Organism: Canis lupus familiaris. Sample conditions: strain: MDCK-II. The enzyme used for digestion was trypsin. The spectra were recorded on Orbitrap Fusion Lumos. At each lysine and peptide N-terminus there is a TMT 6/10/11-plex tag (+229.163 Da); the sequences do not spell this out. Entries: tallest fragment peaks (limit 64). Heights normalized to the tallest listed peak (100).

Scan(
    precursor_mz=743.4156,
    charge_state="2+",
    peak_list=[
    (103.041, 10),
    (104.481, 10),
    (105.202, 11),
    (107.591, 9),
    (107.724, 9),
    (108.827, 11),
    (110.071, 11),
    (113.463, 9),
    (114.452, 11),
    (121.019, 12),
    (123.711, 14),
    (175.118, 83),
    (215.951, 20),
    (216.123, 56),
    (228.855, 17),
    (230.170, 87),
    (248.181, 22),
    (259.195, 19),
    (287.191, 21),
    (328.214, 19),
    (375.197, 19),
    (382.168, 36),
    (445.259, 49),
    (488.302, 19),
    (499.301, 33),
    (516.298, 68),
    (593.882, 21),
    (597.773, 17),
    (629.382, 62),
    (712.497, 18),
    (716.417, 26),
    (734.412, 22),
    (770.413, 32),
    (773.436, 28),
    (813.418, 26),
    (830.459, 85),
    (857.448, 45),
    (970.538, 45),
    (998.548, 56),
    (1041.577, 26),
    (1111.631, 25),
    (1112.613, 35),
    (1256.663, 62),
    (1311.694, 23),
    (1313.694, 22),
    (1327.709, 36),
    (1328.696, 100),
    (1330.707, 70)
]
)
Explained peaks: y1 175.118, intact tag 230.170, a1 259.195, b1 287.191, y3 375.197, b3 445.259, a4 488.302, b4 516.298, b5 629.382, b6 716.417, p-H2O 2+ 734.412, y8 770.413, b7 773.436, b8 830.459, y9 857.448, y10 970.538, b10 998.548, y11 1041.577, b11 1111.631, y12 1112.613, b13 1311.694
Candidates, best first:
- GSAALSGGPALAER: firm, 99%
Mods: only the fixed ones
Theoretical neutral mass: 1484.8150 Da
Error: +1.1 ppm
Intensity explained: 56%
Bonds covered: 11 of 13
Protein: Mitotic spindle organizing protein 2B (MZT2B, A0A8C0RSD6)
Protein's organism: Canis lupus